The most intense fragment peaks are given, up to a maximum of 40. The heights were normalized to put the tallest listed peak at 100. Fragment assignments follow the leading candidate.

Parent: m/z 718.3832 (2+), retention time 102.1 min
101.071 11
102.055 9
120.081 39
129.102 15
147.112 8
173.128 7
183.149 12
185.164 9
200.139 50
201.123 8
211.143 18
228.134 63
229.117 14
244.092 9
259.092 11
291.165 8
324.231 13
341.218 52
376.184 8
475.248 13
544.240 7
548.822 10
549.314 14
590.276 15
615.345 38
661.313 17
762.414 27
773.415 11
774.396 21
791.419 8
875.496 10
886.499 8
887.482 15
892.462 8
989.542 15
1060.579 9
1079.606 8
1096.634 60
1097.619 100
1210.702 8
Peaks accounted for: {"120.081": "immonium F", "615.345": "y6+", "762.414": "y7+", "989.542": "y9+", "129.102": "y1-H2O+", "229.117": "b2+", "101.071": "immonium Q", "875.496": "y8+", "1060.579": "y10+", "147.112": "y1+", "291.165": "y3+", "376.184": "b3+", "201.123": "a2+", "544.240": "b5-NH3+"}
Candidate: IDFANLFPQVSGK
Confidence: 0.99
PTMs: none
Precursor error: +0.8 ppm
Matched intensity: 28%
Cleavages seen: 8 of 12
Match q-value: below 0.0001
Measured neutral mass: 1434.752 Da
Order not shown by the fragments: I1-D2, P8-V10, S11-G12

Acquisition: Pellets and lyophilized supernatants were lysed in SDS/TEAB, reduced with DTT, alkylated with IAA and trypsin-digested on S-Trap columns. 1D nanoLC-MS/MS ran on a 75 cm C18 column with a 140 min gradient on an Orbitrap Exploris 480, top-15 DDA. The protein sample was treated with trypsin for digestion. The spectra come from Orbitrap Exploris 480, and fragmentation was by HCD.